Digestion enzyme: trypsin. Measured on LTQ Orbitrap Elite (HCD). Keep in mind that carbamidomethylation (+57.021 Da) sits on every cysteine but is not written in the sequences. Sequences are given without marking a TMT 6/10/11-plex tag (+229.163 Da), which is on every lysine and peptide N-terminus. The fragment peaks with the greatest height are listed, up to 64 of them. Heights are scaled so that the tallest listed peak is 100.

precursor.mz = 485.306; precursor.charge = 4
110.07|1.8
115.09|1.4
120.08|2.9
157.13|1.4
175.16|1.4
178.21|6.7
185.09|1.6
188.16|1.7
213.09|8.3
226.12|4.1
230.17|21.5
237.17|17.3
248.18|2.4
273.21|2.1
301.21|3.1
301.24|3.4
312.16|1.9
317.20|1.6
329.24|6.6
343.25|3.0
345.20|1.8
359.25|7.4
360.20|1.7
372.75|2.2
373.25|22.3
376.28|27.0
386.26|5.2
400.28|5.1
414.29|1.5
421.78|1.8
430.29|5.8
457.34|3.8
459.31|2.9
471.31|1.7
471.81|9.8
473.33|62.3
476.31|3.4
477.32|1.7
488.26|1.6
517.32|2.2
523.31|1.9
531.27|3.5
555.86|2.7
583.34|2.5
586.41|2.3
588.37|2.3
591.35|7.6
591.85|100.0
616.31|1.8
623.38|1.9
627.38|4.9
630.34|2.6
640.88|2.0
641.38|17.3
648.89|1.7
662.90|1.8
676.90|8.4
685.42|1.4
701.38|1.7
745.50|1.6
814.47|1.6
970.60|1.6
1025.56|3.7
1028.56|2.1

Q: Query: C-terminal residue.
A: That is lysine (K).

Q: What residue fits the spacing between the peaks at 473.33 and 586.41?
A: The spacing of 113.08 matches leucine or isoleucine (L/I), whose residue mass is 113.08.

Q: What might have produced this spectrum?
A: {"ASKPQPDVALPK": "99%"}

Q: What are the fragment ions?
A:
b7^2	591.85
y2	473.33
y1	376.28
b3^2	373.25
cleaved tag	230.17
b8^2	641.38
y2^2	237.17
b9^2	676.90
PD internal	213.09
y1-NH3	359.25
PQ internal	226.12
b7-NH3^2	583.34
y3	586.41
a1	273.21
PDV internal	312.16
b4^2	421.78
b3	745.50
PD-CO internal	185.09
b5	970.60

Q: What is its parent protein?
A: PGC-1 and ERR-induced regulator in muscle protein 1 (Perm1, Q149B8), residues 296 to 307.

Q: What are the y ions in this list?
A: y1, y2 and y3.